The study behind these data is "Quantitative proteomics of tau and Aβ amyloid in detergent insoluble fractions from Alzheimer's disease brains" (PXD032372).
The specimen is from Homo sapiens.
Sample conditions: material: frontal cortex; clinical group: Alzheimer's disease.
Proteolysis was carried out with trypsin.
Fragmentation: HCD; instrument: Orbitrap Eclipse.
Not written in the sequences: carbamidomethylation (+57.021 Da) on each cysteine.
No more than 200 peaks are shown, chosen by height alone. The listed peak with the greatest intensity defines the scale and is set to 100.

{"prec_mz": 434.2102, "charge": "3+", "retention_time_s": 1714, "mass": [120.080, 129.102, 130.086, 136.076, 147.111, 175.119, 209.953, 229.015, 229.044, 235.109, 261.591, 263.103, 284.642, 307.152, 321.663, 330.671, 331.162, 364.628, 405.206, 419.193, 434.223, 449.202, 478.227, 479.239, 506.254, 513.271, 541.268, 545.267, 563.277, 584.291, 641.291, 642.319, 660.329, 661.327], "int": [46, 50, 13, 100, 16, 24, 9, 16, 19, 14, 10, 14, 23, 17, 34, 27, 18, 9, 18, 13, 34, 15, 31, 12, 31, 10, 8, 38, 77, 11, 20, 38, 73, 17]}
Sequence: SKDFYPGTTER
Estimated confidence: 0.99
Modifications: none
Formula: C57H85N15O20
Theoretical neutral mass: 1299.6095 Da
Mass error: -0.6 ppm
Measured neutral mass: 1299.609 Da
Stretches of unproven order: S1-D3, T9-E10
Ions assigned: 120.080 immonium F, 136.076 immonium Y, 175.119 y1, 235.109 internal DF-28, 263.103 internal DF, 321.663 y6-18^2, 330.671 y6^2, 331.162 b3, 405.206 y3, 419.193 internal YPGT, 478.227 b4, 506.254 y4, 545.267 y5-18, 563.277 y5, 641.291 b5, 642.319 y6-18, 660.329 y6, 661.327 y6 iso1